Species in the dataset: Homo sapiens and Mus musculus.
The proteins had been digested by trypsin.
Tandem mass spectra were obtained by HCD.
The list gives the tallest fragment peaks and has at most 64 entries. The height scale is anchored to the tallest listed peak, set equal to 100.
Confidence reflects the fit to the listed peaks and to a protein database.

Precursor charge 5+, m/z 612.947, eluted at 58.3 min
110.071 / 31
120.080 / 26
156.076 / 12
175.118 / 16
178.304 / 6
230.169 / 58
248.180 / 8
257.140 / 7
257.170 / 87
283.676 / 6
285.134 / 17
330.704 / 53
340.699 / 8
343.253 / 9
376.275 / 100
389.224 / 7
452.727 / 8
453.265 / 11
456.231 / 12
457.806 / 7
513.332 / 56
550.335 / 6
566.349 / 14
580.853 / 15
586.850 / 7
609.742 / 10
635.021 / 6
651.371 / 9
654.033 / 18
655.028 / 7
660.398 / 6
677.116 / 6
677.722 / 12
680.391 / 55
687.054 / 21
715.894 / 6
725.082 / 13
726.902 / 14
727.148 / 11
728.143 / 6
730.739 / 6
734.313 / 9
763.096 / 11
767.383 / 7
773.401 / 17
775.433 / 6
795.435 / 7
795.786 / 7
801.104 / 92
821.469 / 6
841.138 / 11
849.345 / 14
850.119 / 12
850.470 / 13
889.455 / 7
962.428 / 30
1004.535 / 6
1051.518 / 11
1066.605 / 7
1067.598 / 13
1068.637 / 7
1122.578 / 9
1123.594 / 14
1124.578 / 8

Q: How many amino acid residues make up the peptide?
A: The peptide has 18 residues.

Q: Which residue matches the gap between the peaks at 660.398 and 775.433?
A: Gap: 115.035 | Match: aspartate (D) | Residue mass: 115.027

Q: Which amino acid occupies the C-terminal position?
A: The residue is lysine (K).

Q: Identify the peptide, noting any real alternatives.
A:
* (+229.16)-EVVK(+229.16)EEEEDK(+229.16)GVLNDFHK(+229.16) (confidence 99%)

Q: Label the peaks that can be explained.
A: [(376.28, "y1"), (801.10, "b15+++"), (257.17, "y2++"), (230.17, "cleaved tag"), (513.33, "y2"), (330.70, "y3++"), (110.07, "Imm-H"), (120.08, "Imm-F"), (687.05, "b12+++"), (654.03, "b11+++"), (773.40, "b9++"), (285.13, "int. FH"), (850.12, "b16+++"), (651.37, "b7++"), (586.85, "b6++"), (457.81, "b4++"), (257.14, "int. FH-CO"), (775.43, "y4"), (660.40, "y3"), (635.02, "b10+++"), (715.89, "b8++")]

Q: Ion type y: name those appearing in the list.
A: y1, y2, y3 and y4.

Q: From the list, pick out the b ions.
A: b4, b6, b7, b8, b9, b10, b11, b12, b15 and b16.